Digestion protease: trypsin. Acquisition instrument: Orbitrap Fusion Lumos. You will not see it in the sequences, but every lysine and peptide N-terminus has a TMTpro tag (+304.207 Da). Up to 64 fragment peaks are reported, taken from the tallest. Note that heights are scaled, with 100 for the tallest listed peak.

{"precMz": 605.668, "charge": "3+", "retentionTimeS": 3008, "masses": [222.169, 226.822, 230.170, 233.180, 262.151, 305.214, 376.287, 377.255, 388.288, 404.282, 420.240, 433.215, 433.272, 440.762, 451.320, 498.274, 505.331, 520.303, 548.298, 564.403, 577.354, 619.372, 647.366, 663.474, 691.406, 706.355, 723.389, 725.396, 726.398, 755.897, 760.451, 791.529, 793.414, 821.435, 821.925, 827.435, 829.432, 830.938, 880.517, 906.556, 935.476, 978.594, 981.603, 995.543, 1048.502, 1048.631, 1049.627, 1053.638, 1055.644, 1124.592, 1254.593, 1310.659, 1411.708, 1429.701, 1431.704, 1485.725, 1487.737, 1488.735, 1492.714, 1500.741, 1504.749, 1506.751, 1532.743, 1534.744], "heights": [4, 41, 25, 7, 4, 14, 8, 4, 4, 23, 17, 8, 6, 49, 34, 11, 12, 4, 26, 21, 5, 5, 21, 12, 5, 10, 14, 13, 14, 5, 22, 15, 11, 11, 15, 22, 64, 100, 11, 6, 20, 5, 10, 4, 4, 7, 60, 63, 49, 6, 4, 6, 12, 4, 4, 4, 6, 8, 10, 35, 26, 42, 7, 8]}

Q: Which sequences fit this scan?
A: VTWEDGKSER (high)

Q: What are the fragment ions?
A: 880.517 -> y5, 440.762 -> y5^2, 995.543 -> y6, 498.274 -> y6^2, 1124.592 -> y7, 1310.659 -> y8, 1411.708 -> y9, 706.355 -> y9^2, 404.282 -> b1, 505.331 -> b2, 691.406 -> b3, 935.476 -> b5, 376.287 -> a1, 305.214 -> intact tag

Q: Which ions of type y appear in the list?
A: y5, y6, y7, y8 and y9.

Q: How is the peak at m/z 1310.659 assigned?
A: m/z 1310.659 represents y8, namely the last 8 residues (WEDGKSER), charge 1+.

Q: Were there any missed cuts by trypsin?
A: 1, namely after K7.

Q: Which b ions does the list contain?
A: b1, b2, b3 and b5.